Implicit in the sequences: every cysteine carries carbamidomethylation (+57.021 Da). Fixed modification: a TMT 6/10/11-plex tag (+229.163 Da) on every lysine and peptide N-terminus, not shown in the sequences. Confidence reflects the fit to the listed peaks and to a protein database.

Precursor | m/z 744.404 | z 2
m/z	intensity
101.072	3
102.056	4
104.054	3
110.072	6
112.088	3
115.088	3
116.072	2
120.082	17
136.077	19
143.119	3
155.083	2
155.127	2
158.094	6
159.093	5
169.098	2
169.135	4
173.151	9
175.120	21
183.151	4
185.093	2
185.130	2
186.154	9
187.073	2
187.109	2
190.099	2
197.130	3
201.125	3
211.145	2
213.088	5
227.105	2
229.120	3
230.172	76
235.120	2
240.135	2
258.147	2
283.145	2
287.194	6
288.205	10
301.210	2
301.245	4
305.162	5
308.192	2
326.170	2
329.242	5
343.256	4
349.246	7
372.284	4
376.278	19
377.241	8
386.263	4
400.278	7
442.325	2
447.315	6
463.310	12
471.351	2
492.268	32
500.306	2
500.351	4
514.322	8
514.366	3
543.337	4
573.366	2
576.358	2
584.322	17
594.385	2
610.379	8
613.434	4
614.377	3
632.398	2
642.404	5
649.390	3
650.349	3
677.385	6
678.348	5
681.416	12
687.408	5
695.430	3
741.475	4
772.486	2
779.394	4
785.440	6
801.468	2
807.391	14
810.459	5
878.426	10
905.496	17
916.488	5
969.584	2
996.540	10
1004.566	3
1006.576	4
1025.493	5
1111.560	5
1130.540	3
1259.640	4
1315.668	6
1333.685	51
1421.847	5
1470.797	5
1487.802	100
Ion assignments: 376.278 is y1 +K, 463.310 is y2 +S, 610.379 is y3 +F, 681.416 is y4 +A, 810.459 is y5 +E, 996.540 is y6 +W, 1111.560 is y7 +D, 377.241 is b1 +F, 492.268 is b2 +D, 678.348 is b3 +W, 807.391 is b4 +E, 878.426 is b5 +A, 1025.493 is b6 +F, 349.246 is a1, 650.349 is a3, 779.394 is a4, 1487.802 is prec, 102.056 is imm(E), 120.082 is imm(F), 159.093 is imm(W), 230.172 is intact tag
Best hit: FDWEAFSK 0.99
PTMs: only the fixed ones
Molecular formula: C66[13C]8H104N12[15N]2O18
Organism: Cupriavidus necator
Observed mass: 1486.793 Da
Residues whose order the peaks leave open: none

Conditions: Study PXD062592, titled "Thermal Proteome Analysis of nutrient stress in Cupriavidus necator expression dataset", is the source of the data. Sample origin: Cupriavidus necator H16. The sample: strain: H16; material: cells. Cleaved with trypsin. Recorded on Q Exactive. Charge deconvolution was applied to those fragments whose charge was readable.